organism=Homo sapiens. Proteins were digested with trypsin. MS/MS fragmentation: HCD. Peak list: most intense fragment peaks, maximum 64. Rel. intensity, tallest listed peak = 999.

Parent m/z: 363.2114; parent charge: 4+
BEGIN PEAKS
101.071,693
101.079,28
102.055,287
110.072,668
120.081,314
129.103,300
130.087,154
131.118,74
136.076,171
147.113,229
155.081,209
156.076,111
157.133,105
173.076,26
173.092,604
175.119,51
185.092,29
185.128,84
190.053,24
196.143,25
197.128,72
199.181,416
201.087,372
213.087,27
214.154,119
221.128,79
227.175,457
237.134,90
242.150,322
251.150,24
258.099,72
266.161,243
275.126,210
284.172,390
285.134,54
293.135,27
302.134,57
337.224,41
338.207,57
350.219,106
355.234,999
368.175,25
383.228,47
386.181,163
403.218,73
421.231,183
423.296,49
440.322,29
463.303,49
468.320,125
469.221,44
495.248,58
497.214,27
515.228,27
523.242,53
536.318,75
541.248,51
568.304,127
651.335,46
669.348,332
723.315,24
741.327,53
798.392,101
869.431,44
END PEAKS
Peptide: ILQLLAETFHHK (secure)
Mods: none | Formula: C68H108N18O17 | Calculated monoisotopic mass: 1448.8140 Da | Explained intensity: 83% | Cleavages seen: 10 of 11 | Precursor neutral mass: 1448.816 Da
Ions assigned:
355.234  b3
101.071  Q immonium
110.072  H immonium
173.092  internal AE-CO
227.175  b2
199.181  a2
284.172  y2
201.087  internal AE
669.348  y5
242.150  internal LQ
120.081  F immonium
129.103  y1-H2O
102.055  E immonium
266.161  y2-H2O
147.113  y1
275.126  internal HH
421.231  y3
386.181  internal TFH
130.087  y1-NH3
568.304  y4
468.320  b4
214.154  internal LQ-CO
157.133  internal LA-CO
798.392  y6
185.128  internal LA
403.218  y3-H2O
302.134  internal AET
338.207  b3-NH3
285.134  internal FH
523.242  internal TFHH
651.335  y5-H2O
869.431  y7
337.224  b3-H2O
440.322  a4
515.228  internal ETFH
368.175  internal TFH-H2O